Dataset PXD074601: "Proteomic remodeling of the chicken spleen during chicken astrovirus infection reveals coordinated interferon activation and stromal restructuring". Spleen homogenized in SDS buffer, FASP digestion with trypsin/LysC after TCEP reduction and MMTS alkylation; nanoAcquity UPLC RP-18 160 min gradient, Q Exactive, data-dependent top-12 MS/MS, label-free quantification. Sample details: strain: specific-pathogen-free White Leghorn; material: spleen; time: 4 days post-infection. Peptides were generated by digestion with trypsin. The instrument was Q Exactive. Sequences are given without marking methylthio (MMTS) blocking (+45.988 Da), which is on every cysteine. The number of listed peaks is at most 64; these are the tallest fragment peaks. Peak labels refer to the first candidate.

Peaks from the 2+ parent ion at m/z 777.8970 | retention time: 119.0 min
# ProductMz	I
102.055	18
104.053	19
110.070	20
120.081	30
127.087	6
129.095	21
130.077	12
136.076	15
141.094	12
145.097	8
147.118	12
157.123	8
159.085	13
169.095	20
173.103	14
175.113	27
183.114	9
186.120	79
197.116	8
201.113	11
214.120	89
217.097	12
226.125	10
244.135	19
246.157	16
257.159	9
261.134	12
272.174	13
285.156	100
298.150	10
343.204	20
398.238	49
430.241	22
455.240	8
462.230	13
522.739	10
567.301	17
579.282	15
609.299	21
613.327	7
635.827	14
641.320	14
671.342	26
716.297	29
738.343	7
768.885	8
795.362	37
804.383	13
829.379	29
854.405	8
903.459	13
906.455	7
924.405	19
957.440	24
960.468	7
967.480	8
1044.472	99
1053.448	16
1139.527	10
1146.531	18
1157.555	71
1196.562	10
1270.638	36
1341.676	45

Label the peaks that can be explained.
y2 246.157, y4 430.241, y5 567.301, y6 716.297, y7 829.379, y8 957.440, y9 1044.472, y9++ 522.739, y10 1157.555, y10++ 579.282, y11 1270.638, y11++ 635.827, y12 1341.676, y12++ 671.342, b2 214.120, b3 285.156, b4 398.238, a3 257.159, int(PA) 169.095, Imm-H 110.070

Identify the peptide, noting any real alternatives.
NVALLSQLCHSPAR (confidence 99%)
Another precursor seems to contribute: AFVHWYVGEGMEEGEFSEAR/3 at m/z 777.34, with b4 455.240, y4 462.230, y5 609.299, b5 641.320, y6 738.343, y7 795.362, b6 804.383, y8 924.405, b8 960.468, y9 1053.448, b10 1146.531